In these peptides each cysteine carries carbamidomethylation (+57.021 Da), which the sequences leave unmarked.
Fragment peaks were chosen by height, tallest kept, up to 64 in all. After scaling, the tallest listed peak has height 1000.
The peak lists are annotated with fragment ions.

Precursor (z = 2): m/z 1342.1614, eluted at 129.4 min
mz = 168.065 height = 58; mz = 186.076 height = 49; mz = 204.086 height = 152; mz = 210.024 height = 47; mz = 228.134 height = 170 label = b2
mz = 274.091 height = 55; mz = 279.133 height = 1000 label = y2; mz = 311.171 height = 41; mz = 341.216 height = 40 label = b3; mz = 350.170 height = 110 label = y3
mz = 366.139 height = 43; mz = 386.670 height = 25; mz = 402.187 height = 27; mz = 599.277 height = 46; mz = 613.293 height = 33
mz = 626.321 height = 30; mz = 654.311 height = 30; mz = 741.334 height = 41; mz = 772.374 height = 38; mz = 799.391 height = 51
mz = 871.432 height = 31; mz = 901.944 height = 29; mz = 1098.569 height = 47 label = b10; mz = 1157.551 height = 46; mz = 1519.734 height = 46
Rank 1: VQLSQSLDNLQQYAQTTSQSLAPY
Certainty: 60%
Competing matches: none found
Neutral mass: 2682.308 Da

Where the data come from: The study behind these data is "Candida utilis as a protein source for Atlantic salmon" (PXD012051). Taxon: Salmo salar. The protease used was trypsin. Instrument: Q Exactive.